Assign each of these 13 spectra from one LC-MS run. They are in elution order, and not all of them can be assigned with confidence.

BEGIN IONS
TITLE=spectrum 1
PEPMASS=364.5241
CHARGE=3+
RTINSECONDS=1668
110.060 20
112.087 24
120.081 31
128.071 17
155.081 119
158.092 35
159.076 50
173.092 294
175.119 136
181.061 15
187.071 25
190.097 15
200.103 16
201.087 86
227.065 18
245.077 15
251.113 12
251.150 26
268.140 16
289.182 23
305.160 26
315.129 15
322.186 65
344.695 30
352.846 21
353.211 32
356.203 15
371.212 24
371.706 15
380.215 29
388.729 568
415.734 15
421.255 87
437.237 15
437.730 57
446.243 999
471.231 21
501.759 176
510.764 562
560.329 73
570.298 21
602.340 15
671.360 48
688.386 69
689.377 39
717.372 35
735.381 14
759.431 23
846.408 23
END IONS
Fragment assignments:
- Imm-R-NH3, 112.087
- Imm-F, 120.081
- y1-NH3, 158.092
- DA-CO internal, 159.076
- a2, 173.092
- y1, 175.119
- DA internal, 187.071
- AQ internal, 200.103
- b2, 201.087
- ED-H2O internal, 227.065
- ED internal, 245.077
- y4++, 289.182
- y2-NH3, 305.160
- DAQ internal, 315.129
- y2, 322.186
- y5-NH3++, 344.695
- y5++, 353.211
- AQR internal, 356.203
- y6-NH3++, 380.215
- y6++, 388.729
- y3, 421.255
- y7-H2O++, 437.237
- y7-NH3++, 437.730
- y7++, 446.243
- DAQR internal, 471.231
- y8-H2O++, 501.759
- y8++, 510.764
- y4-NH3, 560.329
- y5-NH3, 688.386
- y6-NH3, 759.431
Candidates:
- AEDAQRVFR: high, 99%
Formula: C46H74N16O15
Share of listed intensity explained: 88%
Bonds covered: 8 of 8
Taxon: Homo sapiens
Neutral mass: 1090.550 Da
Order not fixed by the main ion series: none

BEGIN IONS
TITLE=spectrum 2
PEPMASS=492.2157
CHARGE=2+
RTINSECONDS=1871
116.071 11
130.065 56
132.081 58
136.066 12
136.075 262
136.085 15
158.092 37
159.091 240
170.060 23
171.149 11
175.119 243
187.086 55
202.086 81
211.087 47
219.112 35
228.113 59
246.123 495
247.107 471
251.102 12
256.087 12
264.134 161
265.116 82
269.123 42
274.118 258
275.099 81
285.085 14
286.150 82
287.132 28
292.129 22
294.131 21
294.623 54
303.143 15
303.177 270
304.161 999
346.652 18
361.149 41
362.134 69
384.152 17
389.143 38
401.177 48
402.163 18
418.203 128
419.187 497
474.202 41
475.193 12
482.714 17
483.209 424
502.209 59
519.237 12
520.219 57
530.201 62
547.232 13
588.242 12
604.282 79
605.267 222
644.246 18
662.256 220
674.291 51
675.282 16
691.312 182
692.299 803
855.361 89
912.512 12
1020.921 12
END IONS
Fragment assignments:
- Imm-Y, 136.075
- y1-NH3, 158.092
- Imm-W, 159.091
- y1, 175.119
- YS internal, 251.102
- a2, 264.134
- b2-H2O, 274.118
- b2-NH3, 275.099
- y2-H2O, 286.150
- y2-NH3, 287.132
- b2, 292.129
- y4-H2O++, 294.131
- y4-NH3++, 294.623
- y2, 304.161
- y5++, 346.652
- b3-H2O, 361.149
- b3-NH3, 362.134
- SWD internal, 389.143
- y3-H2O, 401.177
- y3-NH3, 402.163
- y3, 419.187
- precursor-H2O++, 483.209
- b4-H2O, 547.232
- y4-NH3, 588.242
- y4, 605.267
- b5-H2O, 662.256
- y5-H2O, 674.291
- y5, 692.299
- y6, 855.361
Candidates:
- QYSWDQ(+0.98)R: high, 99%
Formula: C43H58N12O15
Share of listed intensity explained: 66%
Bonds covered: 6 of 6
Taxon: Homo sapiens
Neutral mass: 982.417 Da
Order not fixed by the main ion series: none

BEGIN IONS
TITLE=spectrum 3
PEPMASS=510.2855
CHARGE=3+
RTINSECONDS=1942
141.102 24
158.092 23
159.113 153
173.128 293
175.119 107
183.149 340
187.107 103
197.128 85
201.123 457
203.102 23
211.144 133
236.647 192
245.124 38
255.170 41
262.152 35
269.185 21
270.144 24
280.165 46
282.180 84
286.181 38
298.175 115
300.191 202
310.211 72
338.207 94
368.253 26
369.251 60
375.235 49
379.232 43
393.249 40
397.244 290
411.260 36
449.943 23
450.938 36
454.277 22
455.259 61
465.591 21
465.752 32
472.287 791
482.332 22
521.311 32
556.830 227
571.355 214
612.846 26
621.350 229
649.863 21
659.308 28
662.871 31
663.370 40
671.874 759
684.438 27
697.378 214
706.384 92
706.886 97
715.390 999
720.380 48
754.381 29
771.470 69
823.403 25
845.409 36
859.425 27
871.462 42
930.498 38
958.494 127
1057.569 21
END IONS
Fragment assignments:
- y1-NH3, 158.092
- a2, 159.113
- SI-CO internal, 173.128
- y1, 175.119
- PI-CO internal, 183.149
- b2, 187.107
- VP internal, 197.128
- SI internal, 201.123
- PI internal, 211.144
- y4++, 236.647
- y2-NH3, 245.124
- y2, 262.152
- b3-H2O, 270.144
- PIS-H2O internal, 280.165
- SIV-H2O internal, 282.180
- y5++, 286.181
- PIS internal, 298.175
- SIV internal, 300.191
- IVP internal, 310.211
- y3, 375.235
- SIVP internal, 397.244
- y4-H2O, 454.277
- y4-NH3, 455.259
- y4, 472.287
- y9++, 521.311
- y10++, 556.830
- y5, 571.355
- y11++, 621.350
- y12-H2O++, 662.871
- y12-H2O++ isotope, 663.370
- y12++, 671.874
- y6, 684.438
- y13-H2O++, 706.384
- y13-H2O++ isotope, 706.886
- y13++, 715.390
- y7, 771.470
- b8, 845.409
- a9, 930.498
- b9, 958.494
- b10, 1057.569
Candidates:
- VSTEANRSIVPISR: high, 99%
Formula: C64H113N21O22
Share of listed intensity explained: 87%
Bonds covered: 12 of 13
Taxon: Homo sapiens
Neutral mass: 1527.835 Da
Order not fixed by the main ion series: N6-R7

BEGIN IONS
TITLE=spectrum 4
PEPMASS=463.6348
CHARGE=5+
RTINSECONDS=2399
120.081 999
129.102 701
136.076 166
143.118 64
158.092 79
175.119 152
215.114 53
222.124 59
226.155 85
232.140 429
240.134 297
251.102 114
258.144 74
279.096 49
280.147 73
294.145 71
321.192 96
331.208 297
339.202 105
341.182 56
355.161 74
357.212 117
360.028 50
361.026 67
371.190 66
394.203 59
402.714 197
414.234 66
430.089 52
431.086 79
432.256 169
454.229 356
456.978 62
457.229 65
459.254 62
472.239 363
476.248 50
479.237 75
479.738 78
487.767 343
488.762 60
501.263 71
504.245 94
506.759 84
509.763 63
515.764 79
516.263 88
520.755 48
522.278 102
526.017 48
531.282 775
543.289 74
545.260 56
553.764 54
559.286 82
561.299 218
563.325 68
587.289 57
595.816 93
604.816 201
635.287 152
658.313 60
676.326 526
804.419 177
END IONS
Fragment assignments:
- Imm-F, 120.081
- Imm-Y, 136.076
- y1-NH3, 158.092
- y1, 175.119
- y2-NH3, 215.114
- PK internal, 226.155
- y2, 232.140
- b2-H2O, 240.134
- DY-CO internal, 251.102
- b2, 258.144
- DY internal, 279.096
- y3, 331.208
- b3-H2O, 339.202
- DPK internal, 341.182
- b3, 357.212
- y7-NH3++, 394.203
- y7++, 402.714
- GLKD internal, 414.234
- y4, 432.256
- b4-H2O, 454.229
- y8++, 459.254
- b4, 472.239
- b8-H2O++, 479.237
- b8-H2O++ isotope, 479.738
- y9++, 487.767
- b13+++, 504.245
- y10-H2O++, 522.278
- y10++, 531.282
- y5-H2O, 543.289
- b9++, 553.764
- y5, 561.299
- y11-H2O++, 595.816
- y11++, 604.816
- PKDYM internal, 635.287
- y6-H2O, 658.313
- y6, 676.326
- y7, 804.419
Candidates:
- EKVDPKDYMFSGLKDETVGR: high, 99%
Formula: C101H160N26O34S
Share of listed intensity explained: 75%
Bonds covered: 14 of 19
Taxon: Homo sapiens
Neutral mass: 2313.138 Da
Order not fixed by the main ion series: E1-K2, P5-M9

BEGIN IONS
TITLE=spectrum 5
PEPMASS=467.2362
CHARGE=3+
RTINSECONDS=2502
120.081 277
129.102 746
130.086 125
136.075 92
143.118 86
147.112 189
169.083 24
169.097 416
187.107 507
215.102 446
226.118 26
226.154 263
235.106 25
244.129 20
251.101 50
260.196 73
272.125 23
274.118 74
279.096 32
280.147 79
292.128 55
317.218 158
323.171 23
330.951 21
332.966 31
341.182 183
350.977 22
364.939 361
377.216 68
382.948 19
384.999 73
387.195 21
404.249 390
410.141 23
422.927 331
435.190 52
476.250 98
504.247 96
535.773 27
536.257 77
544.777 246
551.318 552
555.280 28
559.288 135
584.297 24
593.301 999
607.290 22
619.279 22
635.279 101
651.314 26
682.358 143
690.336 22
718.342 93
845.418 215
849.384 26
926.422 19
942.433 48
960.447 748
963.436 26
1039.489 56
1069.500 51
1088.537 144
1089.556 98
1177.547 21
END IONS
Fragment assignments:
- Imm-F, 120.081
- y1-H2O, 129.102
- y1-NH3, 130.086
- Imm-Y, 136.075
- y1, 147.112
- a2, 187.107
- b2, 215.102
- PK internal, 226.154
- FS internal, 235.106
- KD internal, 244.129
- DY-CO internal, 251.101
- y2, 260.196
- FSG-H2O internal, 274.118
- DY internal, 279.096
- FSG internal, 292.128
- y3, 317.218
- DPK internal, 341.182
- y4, 404.249
- DYM internal, 410.141
- PKDY internal, 504.247
- y9-H2O++, 535.773
- y9-NH3++, 536.257
- y9++, 544.777
- y5, 551.318
- b5, 555.280
- y10-H2O++, 584.297
- y10++, 593.301
- y6, 682.358
- b6, 718.342
- y7, 845.418
- b7, 849.384
- y8-H2O, 942.433
- y8, 960.447
- y9, 1088.537
Candidates:
- VDPKDYMFSGLK: high, 99%
Formula: C64H98N14O19S
Share of listed intensity explained: 75%
Bonds covered: 10 of 11
Taxon: Homo sapiens
Neutral mass: 1398.687 Da
Order not fixed by the main ion series: V1-D2

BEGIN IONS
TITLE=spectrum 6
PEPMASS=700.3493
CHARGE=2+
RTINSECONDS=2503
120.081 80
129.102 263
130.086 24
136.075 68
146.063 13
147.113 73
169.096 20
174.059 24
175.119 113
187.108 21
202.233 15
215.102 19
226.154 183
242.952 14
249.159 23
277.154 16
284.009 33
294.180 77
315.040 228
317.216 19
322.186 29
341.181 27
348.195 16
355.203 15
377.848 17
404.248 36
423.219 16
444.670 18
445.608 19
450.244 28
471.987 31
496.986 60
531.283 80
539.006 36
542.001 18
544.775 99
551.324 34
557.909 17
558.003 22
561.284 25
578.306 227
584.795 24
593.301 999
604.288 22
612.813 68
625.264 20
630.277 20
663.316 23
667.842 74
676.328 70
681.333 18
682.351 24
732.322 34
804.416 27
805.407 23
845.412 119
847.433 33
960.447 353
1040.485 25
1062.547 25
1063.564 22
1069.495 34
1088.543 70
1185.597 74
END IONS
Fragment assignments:
- Imm-F, 120.081
- y1-H2O, 129.102
- y1-NH3, 130.086
- Imm-Y, 136.075
- y1, 147.113
- a2, 187.108
- b2, 215.102
- PK internal, 226.154
- y3, 317.216
- DPK internal, 341.181
- y4, 404.248
- y7++, 423.219
- y9++, 544.775
- y5, 551.324
- y10-NH3++, 584.795
- y10++, 593.301
- y6, 682.351
- y7, 845.412
- y8, 960.447
- y9, 1088.543
- y10, 1185.597
Candidates:
- VDPKDYMFSGLK: high, 99%
Formula: C64H98N14O19S
Share of listed intensity explained: 60%
Bonds covered: 9 of 11
Taxon: Homo sapiens
Neutral mass: 1398.684 Da
Order not fixed by the main ion series: V1-D2, G10-L11

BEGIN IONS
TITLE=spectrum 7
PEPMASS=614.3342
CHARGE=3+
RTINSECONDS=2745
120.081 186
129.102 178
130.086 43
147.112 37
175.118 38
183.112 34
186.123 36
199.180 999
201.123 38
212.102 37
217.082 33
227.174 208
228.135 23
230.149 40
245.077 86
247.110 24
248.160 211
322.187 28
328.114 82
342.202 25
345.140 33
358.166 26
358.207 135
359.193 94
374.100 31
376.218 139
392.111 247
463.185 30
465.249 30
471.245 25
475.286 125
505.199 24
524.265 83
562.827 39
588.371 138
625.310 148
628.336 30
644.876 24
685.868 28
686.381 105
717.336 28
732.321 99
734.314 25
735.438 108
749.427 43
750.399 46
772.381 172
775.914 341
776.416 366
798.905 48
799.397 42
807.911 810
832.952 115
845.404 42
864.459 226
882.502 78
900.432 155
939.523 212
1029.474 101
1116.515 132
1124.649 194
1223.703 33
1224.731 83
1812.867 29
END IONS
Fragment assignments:
- Imm-F, 120.081
- y1-H2O, 129.102
- y1-NH3, 130.086
- y1, 147.112
- GK internal, 186.123
- a2, 199.180
- DE-CO internal, 217.082
- b2, 227.174
- VQ internal, 228.135
- y2-H2O, 230.149
- DE internal, 245.077
- M(+15.99)V internal, 247.110
- y2, 248.160
- b3, 342.202
- y3-H2O, 358.207
- y3-NH3, 359.193
- DEM(+15.99)-H2O internal, 374.100
- y3, 376.218
- DEM(+15.99) internal, 392.111
- GFFL internal, 465.249
- b4, 471.245
- y4, 475.286
- y10++, 562.827
- y5, 588.371
- y12++, 685.868
- y6, 735.438
- y13++, 750.399
- y14-CH4SO++, 775.914
- y14-CH4SO++ isotope, 776.416
- y14-H2O++, 798.905
- y14-NH3++, 799.397
- y14++, 807.911
- y15++, 864.459
- y7, 882.502
- y8, 939.523
- y10, 1124.649
- y11, 1223.703
Candidates:
- LIDEM(+15.99)VGKGFFLVQTK: high, 99%
Formula: C85H137N19O24S
Share of listed intensity explained: 76%
Bonds covered: 14 of 15
Taxon: Homo sapiens
Neutral mass: 1839.981 Da
Order not fixed by the main ion series: G7-K8

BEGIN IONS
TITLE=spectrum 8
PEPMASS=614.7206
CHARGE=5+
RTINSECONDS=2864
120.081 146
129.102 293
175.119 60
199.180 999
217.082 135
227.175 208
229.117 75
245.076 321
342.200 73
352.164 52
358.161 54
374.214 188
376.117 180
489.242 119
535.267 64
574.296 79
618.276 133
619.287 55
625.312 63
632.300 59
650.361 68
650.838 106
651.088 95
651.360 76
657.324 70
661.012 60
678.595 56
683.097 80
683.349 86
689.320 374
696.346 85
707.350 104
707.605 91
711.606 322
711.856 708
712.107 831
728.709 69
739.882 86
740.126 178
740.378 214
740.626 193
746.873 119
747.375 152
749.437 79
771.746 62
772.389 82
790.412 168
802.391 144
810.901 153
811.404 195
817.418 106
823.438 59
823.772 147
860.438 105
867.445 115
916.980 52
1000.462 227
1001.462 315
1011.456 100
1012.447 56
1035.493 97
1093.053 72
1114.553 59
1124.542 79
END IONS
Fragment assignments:
- Imm-F, 120.081
- y1, 175.119
- a2, 199.180
- b2, 227.175
- b3, 342.200
- GFF internal, 352.164
- IDE internal, 358.161
- y3, 374.214
- DEM internal, 376.117
- y4, 489.242
- y5, 618.276
- y11++, 632.300
- b6-H2O, 683.349
- y6, 689.320
- y12++, 696.346
- y19+++, 728.709
- y13++, 746.873
- y13++ isotope, 747.375
- y21+++, 790.412
- y14-NH3++, 802.391
- y14++, 810.901
- y14++ isotope, 811.404
- y7, 817.418
- y22+++, 823.438
- y22+++ isotope, 823.772
- y15++, 860.438
- y16++, 916.980
- y9, 1035.493
Candidates:
- LIDEMVGKGFFLVQTKEVSMKAEDAQR: high, 99%
Formula: C135H221N35O42S2
Share of listed intensity explained: 44%
Bonds covered: 18 of 26
Taxon: Homo sapiens
Neutral mass: 3068.567 Da
Order not fixed by the main ion series: E4-M5, G7-K8, G9-F11, E17-V18, S19-M20, A25-Q26

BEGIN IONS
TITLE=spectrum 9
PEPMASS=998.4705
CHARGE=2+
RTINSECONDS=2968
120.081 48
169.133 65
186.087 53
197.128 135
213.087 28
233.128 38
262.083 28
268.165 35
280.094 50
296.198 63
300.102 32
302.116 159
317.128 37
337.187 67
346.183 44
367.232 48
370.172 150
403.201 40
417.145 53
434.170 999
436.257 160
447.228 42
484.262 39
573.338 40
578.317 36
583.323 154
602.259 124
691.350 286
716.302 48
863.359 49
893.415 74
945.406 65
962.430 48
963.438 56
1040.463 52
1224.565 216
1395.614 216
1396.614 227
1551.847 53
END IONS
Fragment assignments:
- Imm-F, 120.081
- b2, 186.087
- b3-NH3, 300.102
- b3, 317.128
- y4, 346.183
- y5, 447.228
- y7, 691.350
- y9, 893.415
- y10, 1040.463
- y12, 1224.565
- y14, 1395.614
- y14 isotope, 1396.614
Candidates:
- GQMLGLGNPSFSDPFTGGGR isolated at M+1: medium, 65%
- GQMLGLGN(+0.98)PSFSDPFTGGGR: very low, 25%
Taxon: Homo sapiens
Neutral mass: 1994.926 Da (M+1 peak)

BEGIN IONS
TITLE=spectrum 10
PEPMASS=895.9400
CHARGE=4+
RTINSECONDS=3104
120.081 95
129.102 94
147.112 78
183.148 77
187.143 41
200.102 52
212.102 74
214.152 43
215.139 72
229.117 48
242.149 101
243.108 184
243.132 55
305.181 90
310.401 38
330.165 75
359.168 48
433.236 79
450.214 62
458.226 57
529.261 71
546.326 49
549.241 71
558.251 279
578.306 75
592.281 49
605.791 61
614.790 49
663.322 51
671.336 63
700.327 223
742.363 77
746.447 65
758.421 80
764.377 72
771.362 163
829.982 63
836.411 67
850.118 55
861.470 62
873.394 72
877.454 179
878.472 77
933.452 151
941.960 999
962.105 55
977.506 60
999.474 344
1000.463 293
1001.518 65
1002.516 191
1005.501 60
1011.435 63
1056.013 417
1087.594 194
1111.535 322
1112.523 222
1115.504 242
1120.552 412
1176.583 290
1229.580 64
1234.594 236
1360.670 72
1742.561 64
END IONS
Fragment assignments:
- Imm-F, 120.081
- y1-H2O, 129.102
- y1, 147.112
- AQ internal, 200.102
- PN internal, 212.102
- DL internal, 229.117
- LQ internal, 242.149
- b2, 243.108
- y3, 305.181
- TDL internal, 330.165
- PNF internal, 359.168
- y4, 433.236
- b8++, 450.214
- KDDV internal, 458.226
- y5, 546.326
- b10-H2O++, 549.241
- b10++, 558.251
- b11-H2O++, 605.791
- b11++, 614.790
- b12++, 671.336
- b6, 700.327
- y7, 746.447
- b7, 771.362
- y15++, 836.411
- y8, 861.470
- y17-NH3++, 933.452
- y17++, 941.960
- y18++, 999.474
- b9, 1000.463
- y19++, 1056.013
- y20-NH3++, 1111.535
- b10, 1115.504
- y21++, 1176.583
- y11-H2O, 1234.594
Candidates:
- NQKDDVAQTDLLQIDPNFGSKEDFDSLLQSAK isolated at M+1: medium, 65%
- NQKDDVAQTDLLQ(+0.98)IDPNFGSKEDFDSLLQSAK: very low, 20%
The 1 Da shift has two readings: isotope or deamidation.
Taxon: Homo sapiens
Neutral mass: 3579.731 Da (M+1 peak)

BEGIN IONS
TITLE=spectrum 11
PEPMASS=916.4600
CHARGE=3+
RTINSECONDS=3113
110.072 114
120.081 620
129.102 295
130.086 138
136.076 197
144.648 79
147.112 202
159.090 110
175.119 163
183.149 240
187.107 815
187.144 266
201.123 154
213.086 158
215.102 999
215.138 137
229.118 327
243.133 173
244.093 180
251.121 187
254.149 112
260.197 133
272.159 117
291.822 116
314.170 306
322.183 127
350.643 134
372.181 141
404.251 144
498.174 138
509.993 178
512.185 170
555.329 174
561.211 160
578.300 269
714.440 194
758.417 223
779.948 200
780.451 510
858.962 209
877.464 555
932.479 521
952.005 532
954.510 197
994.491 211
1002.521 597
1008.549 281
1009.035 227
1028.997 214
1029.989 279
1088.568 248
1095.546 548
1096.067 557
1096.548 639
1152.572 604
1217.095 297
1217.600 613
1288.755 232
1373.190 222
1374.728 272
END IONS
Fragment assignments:
- y1-H2O, 129.102
- y1-NH3, 130.086
- y1, 147.112
- a2, 187.107
- b2, 215.102
- y2, 260.197
- b3, 314.170
- y15++, 858.962
- y17++, 952.005
- y18++, 1002.521
- y20++, 1095.546
- y21++, 1152.572
- y22++, 1217.095
- y22++ isotope, 1217.600
- y12, 1374.728
Candidates:
- DVVENGETADQTLSLMEQLRGEALK isolated at M+1: fairly high, 90%
Formula: C114H192N32O44S
Share of listed intensity explained: 38%
Bonds covered: 10 of 24
Taxon: Homo sapiens
Neutral mass: 2746.358 Da (M+1 peak)
Order not fixed by the main ion series: D1-V2, G6-E7, A9-D10, Q11-L13, S14-A23

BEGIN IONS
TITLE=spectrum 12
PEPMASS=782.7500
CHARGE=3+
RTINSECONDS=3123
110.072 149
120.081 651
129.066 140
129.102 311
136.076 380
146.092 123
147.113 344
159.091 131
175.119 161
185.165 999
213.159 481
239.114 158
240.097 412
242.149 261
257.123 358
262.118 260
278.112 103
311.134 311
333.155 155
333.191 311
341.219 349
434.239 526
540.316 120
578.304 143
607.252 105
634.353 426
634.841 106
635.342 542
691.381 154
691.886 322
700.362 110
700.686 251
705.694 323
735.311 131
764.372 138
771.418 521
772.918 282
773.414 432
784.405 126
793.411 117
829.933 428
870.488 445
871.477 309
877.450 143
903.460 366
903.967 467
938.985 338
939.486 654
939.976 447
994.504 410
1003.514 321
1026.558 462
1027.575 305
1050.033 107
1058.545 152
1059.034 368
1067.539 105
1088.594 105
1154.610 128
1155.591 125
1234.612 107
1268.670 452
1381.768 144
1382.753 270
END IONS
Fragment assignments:
- Imm-H, 110.072
- Imm-F, 120.081
- y1-H2O, 129.102
- Imm-Y, 136.076
- y1, 147.113
- Imm-W, 159.091
- a2, 185.165
- b2, 213.159
- LQ internal, 242.149
- QQ internal, 257.123
- y2, 333.191
- b3, 341.219
- y3, 434.239
- b5, 540.316
- y5, 634.353
- y11++, 634.841
- y12++, 691.381
- y6, 771.418
- y13++, 772.918
- y13++ isotope, 773.414
- b7-H2O, 784.405
- y7, 870.488
- y15++, 903.967
- y16++, 939.486
- y17-H2O++, 994.504
- y17++, 1003.514
- y9, 1026.558
- y18-H2O++, 1058.545
- y18-NH3++, 1059.034
- y18++, 1067.539
- y10, 1154.610
- y11, 1268.670
- y12, 1381.768
Candidates:
- VLQQAFN(+0.98)YLNQGVVHSITWK: low, 50%
- VLQQ(+0.98)AFNYLNQGVVHSITWK: very low, 30%
- VLQQAFNYLNQGVVHSITWK isolated at M+1: very low, 15%
Taxon: Homo sapiens
Neutral mass: 2345.228 Da

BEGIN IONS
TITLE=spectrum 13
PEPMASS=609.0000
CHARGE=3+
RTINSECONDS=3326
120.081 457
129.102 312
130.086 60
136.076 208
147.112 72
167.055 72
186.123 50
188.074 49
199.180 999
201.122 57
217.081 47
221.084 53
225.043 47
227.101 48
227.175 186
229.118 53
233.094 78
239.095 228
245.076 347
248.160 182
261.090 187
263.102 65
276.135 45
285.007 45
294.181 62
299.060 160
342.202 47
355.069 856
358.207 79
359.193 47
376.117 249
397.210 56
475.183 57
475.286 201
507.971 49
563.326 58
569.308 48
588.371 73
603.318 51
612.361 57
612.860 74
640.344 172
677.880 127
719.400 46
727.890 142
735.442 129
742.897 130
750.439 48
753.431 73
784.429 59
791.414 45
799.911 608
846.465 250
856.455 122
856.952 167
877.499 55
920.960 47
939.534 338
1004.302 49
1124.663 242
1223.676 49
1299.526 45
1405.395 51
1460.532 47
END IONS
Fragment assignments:
- Imm-F, 120.081
- y1-H2O, 129.102
- y1-NH3, 130.086
- y1, 147.112
- GK internal, 186.123
- a2, 199.180
- ID-CO internal, 201.122
- DE-CO internal, 217.081
- b2, 227.175
- ID internal, 229.118
- EM-CO internal, 233.094
- DE internal, 245.076
- y2, 248.160
- EM internal, 261.090
- b3, 342.202
- y3-H2O, 358.207
- y3-NH3, 359.193
- DEM internal, 376.117
- DEMV internal, 475.183
- y4, 475.286
- y5, 588.371
- y11++, 612.361
- y11++ isotope, 612.860
- y12++, 677.880
- y6, 735.442
- y14++, 799.911
- y15++, 856.455
- y15++ isotope, 856.952
- y8, 939.534
Candidates:
- LIDEMVGKGFFLVQTK: high, 99%
Formula: C85H137N19O23S
Share of listed intensity explained: 59%
Bonds covered: 11 of 15
Taxon: Homo sapiens
Neutral mass: 1823.978 Da
Order not fixed by the main ion series: V6-K8, G9-F10, V13-Q14

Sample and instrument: The sample was taken from Homo sapiens. Protein digestion was performed with trypsin. The fragmentation method was HCD.